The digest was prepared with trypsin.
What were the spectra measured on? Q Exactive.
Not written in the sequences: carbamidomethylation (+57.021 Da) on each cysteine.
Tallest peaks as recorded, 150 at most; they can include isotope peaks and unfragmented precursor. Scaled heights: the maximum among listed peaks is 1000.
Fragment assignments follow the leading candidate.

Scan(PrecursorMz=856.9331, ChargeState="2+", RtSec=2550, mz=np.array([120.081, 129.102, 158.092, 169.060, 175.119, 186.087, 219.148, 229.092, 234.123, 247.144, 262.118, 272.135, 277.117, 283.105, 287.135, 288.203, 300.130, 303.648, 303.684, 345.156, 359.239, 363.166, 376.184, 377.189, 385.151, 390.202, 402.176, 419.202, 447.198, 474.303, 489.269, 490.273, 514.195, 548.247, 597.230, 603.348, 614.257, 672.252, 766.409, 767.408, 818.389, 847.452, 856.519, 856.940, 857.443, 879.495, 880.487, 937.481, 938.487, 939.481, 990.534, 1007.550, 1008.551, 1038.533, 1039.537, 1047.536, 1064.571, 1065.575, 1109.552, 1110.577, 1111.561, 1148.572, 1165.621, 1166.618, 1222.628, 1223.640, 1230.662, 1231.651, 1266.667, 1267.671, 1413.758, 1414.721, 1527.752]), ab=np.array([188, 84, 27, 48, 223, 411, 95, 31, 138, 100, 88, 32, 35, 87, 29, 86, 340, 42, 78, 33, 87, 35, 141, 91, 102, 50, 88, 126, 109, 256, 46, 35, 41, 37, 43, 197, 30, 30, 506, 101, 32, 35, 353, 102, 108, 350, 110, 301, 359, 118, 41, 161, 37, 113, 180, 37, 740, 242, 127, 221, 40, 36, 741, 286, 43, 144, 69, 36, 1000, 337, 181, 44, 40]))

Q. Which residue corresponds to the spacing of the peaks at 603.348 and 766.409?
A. The residue matching the gap of 163.061 is tyrosine (Y), residue mass 163.063.

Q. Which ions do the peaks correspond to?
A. 175.119 [y1 +R] | 288.203 [y2 +I] | 474.303 [y4 +SV] | 603.348 [y5 +E] | 766.409 [y6 +Y] | 879.495 [y7 +I] | 1007.550 [y8 +Q] | 1064.571 [y9 +G] | 1165.621 [y10 +T] | 1266.667 [y11 +T] | 186.087 [b2 +AN] | 300.130 [b3 +N] | 447.198 [b4 +F] | 548.247 [b5 +T] | 1047.536 [y9-NH3] | 169.060 [b2-NH3] | 283.105 [b3-NH3] | 158.092 [a2] | 272.135 [a3] | 419.202 [a4] | 229.092 [int NN] | 234.123 [int NF-CO] | 262.118 [int NF] | 287.135 [int TGQ] | 345.156 [int NFT-H2O] | 363.166 [int NFT] | 120.081 [Imm-F] | 767.408 [y6+i] | 1008.551 [y8+i] | 1065.575 [y9+i] | 1166.618 [y10+i] | 1267.671 [y11+i]

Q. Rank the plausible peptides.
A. ANNFTTGQIYESVIR (confident, 99%)

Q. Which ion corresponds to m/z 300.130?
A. It is b3 at m/z 300.130: the first 3 residues (ANN), charge 1+.

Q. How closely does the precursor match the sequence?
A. Calculated m/z 856.9338 implies an error of -0.8 ppm.

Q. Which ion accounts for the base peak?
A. The ion observed at m/z 1266.667 is y11. It represents the last 11 residues (TTGQIYESVIR), charge 1+.

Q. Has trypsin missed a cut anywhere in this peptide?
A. The peptide contains none.